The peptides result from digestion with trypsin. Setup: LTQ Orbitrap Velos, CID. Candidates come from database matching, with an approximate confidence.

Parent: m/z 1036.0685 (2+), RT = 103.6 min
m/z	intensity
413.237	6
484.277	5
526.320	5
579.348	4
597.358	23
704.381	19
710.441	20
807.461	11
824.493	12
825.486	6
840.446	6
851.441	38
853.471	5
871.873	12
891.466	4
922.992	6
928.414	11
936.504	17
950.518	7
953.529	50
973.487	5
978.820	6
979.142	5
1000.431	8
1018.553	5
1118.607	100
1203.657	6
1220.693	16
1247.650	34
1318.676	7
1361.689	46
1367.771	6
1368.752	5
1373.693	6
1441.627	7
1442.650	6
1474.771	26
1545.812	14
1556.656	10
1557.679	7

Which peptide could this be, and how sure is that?
ILADLALNQ(deam)PAVFSDLLEK, 0.99

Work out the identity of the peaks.
704.381 (y6+) | 851.441 (y7+) | 950.518 (y8+) | 1118.607 (y10+) | 1247.650 (y11+) | 1361.689 (y12+) | 1474.771 (y13+) | 1545.812 (y14+) | 922.992 (y17++) | 413.237 (b4+) | 526.320 (b5+) | 597.358 (b6+) | 710.441 (b7+) | 824.493 (b8+) | 953.529 (b9+) | 1220.693 (b12+) | 1367.771 (b13+) | 579.348 (b6-H2O+) | 807.461 (b8-NH3+) | 936.504 (b9-NH3+) | 1203.657 (b12-NH3+)

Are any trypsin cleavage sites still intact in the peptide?
None.

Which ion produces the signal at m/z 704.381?
Assignment for m/z 704.381: y6+, i.e. the last 6 residues (SDLLEK), charge 1+.